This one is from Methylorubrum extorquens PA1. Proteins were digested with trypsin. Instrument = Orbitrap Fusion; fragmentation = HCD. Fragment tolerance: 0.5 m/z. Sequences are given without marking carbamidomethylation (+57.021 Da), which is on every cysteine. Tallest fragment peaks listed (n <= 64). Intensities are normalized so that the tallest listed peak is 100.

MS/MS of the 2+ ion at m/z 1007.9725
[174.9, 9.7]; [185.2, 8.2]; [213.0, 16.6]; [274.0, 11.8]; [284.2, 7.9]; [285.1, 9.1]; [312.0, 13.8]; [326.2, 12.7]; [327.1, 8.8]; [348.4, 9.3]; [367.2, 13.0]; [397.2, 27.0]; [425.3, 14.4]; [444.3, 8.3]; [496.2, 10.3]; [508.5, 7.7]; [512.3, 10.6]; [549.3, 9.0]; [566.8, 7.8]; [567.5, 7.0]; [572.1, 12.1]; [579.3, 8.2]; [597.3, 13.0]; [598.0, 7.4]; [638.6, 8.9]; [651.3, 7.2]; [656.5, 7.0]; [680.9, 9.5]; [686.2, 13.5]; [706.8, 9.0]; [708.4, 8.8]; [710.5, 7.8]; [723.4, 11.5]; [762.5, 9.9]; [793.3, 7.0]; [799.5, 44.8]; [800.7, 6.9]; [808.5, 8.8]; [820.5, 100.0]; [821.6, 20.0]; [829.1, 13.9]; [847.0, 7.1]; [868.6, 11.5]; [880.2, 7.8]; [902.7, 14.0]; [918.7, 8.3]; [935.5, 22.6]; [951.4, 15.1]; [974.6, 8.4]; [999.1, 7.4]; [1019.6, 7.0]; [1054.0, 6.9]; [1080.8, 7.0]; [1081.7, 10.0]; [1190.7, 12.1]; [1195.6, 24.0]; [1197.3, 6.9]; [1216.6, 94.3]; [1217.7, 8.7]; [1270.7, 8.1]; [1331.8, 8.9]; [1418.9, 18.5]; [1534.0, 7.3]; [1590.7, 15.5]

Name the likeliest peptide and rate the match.
1) LPDVGDSDPLADPFSEAGGR (99%)

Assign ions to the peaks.
326.2 (b3) | 397.2 (a4) | 425.3 (b4) | 579.3 (b6-H2O) | 597.3 (b6) | 656.5 (a7) | 723.4 (y7) | 799.5 (b8) | 820.5 (y8) | 821.6 (y8 isotope) | 935.5 (y9) | 951.4 (y19++) | 999.1 (parent-H2O++) | 1195.6 (b12) | 1216.6 (y12) | 1217.7 (y12 isotope) | 1331.8 (y13) | 1590.7 (y16)